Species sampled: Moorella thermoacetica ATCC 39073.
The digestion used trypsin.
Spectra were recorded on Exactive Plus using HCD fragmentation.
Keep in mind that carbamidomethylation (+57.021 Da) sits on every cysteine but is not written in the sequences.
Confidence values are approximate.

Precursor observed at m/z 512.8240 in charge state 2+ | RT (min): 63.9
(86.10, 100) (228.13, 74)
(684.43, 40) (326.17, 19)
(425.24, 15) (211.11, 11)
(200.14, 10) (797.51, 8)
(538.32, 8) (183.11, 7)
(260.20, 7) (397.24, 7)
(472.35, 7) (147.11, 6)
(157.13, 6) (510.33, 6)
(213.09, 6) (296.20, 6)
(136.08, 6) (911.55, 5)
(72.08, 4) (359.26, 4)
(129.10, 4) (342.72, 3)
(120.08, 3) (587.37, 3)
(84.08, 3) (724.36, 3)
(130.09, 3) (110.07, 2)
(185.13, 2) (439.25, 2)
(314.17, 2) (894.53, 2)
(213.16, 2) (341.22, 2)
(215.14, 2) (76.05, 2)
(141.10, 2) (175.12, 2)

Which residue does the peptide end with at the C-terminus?
Lysine (K).

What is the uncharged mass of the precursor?
The calculation (m/z − 1.00728) × 2 returns 1023.633 Da.

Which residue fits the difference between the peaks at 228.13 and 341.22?
The two peaks differ by 113.09; this matches leucine or isoleucine (L/I), residue mass 113.08.

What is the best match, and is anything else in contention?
{"INIPDLVLK": "confident"}

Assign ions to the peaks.
ion	m/z
Imm-V	72.08
Imm-K-NH3	84.08
Imm-L/I	86.10
y1-H2O	129.10
y1-NH3	130.09
y1	147.11
a2	200.14
b2-NH3	211.11
int PD	213.09
int LV	213.16
b2	228.13
y2	260.20
int IPD	326.17
b3	341.22
y6²⁺	342.72
y3	359.26
int PDLV	425.24
int IPDL	439.25
y4	472.35
int PDLVL	538.32
y5	587.37
y6	684.43
y7	797.51
y8-NH3	894.53
y8	911.55

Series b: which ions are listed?
b2 and b3.

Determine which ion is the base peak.
m/z 86.10 is due to Imm-L/I, that is, the immonium ion of leucine or isoleucine.

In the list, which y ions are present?
y1, y2, y3, y4, y5, y6, y7 and y8.